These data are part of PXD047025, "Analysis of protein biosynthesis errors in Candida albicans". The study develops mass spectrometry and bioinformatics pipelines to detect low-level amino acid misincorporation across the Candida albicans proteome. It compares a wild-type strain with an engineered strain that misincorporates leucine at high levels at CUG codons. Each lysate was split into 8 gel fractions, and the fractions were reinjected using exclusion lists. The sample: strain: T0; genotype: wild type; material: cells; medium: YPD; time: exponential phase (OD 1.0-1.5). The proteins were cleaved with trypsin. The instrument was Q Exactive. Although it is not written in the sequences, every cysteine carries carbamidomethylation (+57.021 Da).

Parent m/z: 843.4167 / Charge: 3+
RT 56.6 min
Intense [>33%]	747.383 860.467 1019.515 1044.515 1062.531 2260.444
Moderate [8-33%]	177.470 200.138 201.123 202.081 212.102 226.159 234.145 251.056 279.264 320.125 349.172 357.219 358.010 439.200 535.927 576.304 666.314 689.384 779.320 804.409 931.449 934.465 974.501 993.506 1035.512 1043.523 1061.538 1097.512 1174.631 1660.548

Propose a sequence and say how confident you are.
- IRNSFELNSLTSM(+15.99)SQDLNIDSK | 99%

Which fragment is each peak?
  201.123 int(SL)
  202.081 int(NS)
  234.145 y2
  349.172 y3
  576.304 y5
  689.384 y6
  747.383 b6
  804.409 y7
  860.467 b7
  974.501 b8
  1019.515 y9
  1043.523 b9-H2O
  1044.515 b9-NH3
  1061.538 b9
  1174.631 b10

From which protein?
Lysophosphatidic acid acyltransferase (CAALFM_C104110WA, A0A1D8PD80), residues 269 to 290.

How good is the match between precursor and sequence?
The computed m/z is 843.4148; the error is therefore +2.3 ppm.

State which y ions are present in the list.
y2, y3, y5, y6, y7 and y9.